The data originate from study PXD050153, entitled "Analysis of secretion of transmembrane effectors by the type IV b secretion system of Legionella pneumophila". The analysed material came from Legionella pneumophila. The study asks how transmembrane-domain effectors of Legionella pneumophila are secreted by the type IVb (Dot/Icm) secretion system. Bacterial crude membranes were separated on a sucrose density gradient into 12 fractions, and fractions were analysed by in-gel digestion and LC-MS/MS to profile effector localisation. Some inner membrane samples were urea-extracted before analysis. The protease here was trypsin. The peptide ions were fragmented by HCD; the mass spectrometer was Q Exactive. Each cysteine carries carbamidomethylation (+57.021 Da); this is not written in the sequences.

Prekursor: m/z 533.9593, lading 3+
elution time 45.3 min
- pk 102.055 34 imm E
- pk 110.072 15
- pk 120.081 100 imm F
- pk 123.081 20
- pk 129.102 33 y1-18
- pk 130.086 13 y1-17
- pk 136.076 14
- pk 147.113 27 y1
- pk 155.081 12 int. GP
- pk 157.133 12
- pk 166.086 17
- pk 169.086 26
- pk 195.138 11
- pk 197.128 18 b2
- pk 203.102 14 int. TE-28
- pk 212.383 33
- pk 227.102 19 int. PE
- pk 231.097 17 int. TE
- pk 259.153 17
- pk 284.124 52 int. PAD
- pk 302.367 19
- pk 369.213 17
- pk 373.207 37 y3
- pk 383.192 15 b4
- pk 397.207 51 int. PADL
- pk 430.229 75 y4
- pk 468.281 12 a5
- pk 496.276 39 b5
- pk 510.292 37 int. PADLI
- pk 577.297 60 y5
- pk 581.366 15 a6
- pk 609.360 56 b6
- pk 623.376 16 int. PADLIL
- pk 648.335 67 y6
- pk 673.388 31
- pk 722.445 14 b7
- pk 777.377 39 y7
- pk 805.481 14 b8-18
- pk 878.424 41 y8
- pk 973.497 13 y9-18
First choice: VPADLILTEAFGPEK, confident, 99%
Formula: C74H118N16O23
Share of listed intensity explained: 80%
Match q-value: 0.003
Neutral mass: 1598.856 Da